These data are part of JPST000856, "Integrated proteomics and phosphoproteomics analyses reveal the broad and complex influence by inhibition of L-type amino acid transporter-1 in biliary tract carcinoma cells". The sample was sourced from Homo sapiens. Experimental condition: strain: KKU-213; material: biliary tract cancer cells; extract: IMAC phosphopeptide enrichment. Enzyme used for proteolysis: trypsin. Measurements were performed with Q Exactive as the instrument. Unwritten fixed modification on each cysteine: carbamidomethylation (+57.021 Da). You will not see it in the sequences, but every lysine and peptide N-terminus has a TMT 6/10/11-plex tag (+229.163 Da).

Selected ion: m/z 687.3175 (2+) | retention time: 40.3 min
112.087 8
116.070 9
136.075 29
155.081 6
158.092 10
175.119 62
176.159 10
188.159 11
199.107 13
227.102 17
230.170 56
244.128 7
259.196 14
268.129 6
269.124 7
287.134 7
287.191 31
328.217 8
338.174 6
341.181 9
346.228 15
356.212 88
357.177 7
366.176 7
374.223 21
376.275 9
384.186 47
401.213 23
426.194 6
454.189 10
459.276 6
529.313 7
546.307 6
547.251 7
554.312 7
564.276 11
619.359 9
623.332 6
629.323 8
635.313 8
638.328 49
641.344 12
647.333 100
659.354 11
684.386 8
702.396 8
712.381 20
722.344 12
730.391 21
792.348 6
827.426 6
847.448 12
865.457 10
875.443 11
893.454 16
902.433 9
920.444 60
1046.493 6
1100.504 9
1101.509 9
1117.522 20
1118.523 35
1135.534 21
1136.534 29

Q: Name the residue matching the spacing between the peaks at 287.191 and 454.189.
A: The spacing comes out at 166.998. That corresponds to serine (S) with phosphorylation, residue mass 166.998.

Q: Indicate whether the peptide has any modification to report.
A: Yes, it carries phosphorylation on S2.

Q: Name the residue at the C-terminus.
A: Arginine [R].

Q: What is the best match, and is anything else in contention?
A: GS[Phospho]PTSAYPER [99%]

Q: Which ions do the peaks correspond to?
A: {"356.212": "b2-H3PO4", "175.119": "y1", "920.444": "y8", "230.170": "tag ion", "638.328": "parent-H3PO4(2+)", "384.186": "y3-NH3", "287.191": "b1", "136.075": "imm Y", "401.213": "y3", "712.381": "b6-H3PO4", "227.102": "PE internal", "259.196": "a1", "199.107": "PT internal", "641.344": "b5-H3PO4", "722.344": "y6", "875.443": "b7-H3PO4", "564.276": "y4", "158.092": "y1-NH3", "454.189": "b2", "902.433": "y8-H2O", "112.087": "imm R-NH3", "635.313": "y5", "357.177": "PTSA internal", "287.134": "y2-NH3", "547.251": "y4-NH3", "554.312": "b4-H3PO4", "426.194": "a2", "792.348": "b6-H2O"}

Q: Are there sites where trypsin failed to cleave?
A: The peptide contains none.

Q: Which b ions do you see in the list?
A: b1 and b2.